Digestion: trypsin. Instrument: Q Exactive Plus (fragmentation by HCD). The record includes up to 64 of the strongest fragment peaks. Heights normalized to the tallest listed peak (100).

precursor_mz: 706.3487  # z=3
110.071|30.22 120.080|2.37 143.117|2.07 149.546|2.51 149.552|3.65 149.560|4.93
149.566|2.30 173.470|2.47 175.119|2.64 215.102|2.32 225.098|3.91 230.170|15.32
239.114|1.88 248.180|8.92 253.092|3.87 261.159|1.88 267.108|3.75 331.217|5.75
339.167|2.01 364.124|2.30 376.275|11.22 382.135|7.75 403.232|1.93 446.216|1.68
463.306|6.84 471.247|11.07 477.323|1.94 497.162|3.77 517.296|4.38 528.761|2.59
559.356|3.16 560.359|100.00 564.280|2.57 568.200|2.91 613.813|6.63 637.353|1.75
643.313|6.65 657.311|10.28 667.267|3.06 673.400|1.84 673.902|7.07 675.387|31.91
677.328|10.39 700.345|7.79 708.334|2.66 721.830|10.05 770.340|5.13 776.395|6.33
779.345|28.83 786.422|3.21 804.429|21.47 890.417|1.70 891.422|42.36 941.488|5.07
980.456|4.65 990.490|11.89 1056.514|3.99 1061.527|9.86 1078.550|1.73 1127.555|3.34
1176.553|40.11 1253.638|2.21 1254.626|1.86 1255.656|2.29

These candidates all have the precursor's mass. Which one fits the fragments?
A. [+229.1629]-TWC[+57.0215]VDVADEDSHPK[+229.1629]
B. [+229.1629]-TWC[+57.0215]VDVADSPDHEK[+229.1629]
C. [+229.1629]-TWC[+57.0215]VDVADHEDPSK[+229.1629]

C.

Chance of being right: 0.99
Peaks accounted for:
110.071 imm H
215.102 internal VD
225.098 internal DH-CO
230.170 cleaved tag
239.114 internal HE-CO
253.092 internal DH
267.108 internal HE
331.217 b1
364.124 internal DHE-H2O
376.275 y1
382.135 internal DHE
463.306 y2
471.247 y6++
497.162 internal DHED
517.296 b2
528.761 y7++
560.359 y3
564.280 y8++
613.813 y9++
657.311 b9++
675.387 y4
677.328 b3
700.345 precursor-H2O+++
721.830 b10++
770.340 b11-H2O++
776.395 b4
779.345 b11++
786.422 y5-H2O
804.429 y5
891.422 b5
941.488 y6
990.490 b6
1056.514 y7
1061.527 b7
1127.555 y8
1176.553 b8